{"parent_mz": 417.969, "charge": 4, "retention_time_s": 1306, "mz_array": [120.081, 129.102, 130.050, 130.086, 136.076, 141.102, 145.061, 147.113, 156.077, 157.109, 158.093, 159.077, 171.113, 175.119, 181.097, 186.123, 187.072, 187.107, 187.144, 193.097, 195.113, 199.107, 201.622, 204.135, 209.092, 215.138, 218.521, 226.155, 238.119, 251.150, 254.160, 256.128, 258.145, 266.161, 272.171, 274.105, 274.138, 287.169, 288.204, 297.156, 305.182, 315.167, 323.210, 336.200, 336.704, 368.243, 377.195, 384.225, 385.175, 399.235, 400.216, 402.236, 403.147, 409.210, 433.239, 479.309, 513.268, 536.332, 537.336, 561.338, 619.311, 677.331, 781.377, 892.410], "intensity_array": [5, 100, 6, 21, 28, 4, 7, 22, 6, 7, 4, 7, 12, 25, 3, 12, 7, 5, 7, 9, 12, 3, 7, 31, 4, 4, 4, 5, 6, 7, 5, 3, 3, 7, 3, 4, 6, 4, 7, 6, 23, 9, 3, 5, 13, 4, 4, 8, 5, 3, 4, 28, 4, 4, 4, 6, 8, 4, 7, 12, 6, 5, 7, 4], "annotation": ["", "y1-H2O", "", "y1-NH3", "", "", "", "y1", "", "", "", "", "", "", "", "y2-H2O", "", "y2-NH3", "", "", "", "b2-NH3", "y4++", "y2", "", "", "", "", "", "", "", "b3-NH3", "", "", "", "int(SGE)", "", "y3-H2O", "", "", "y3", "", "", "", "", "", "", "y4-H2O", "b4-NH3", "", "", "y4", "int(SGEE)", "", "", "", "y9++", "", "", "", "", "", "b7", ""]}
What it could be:
  KSGEELHKETQPTGK | 90%
Explained intensity: 48%
Cleavages seen: 6 of 14
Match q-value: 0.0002
Measured neutral mass: 1667.847 Da
Order not shown by the fragments: K1-L6, K8-Q11

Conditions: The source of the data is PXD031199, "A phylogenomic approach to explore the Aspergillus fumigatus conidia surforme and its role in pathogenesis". Sample conditions: material: conidial surface peptides (trypsin shaving); medium: potato dextrose agar. Proteolytic enzyme: trypsin. The peptides were measured on Q Exactive HF.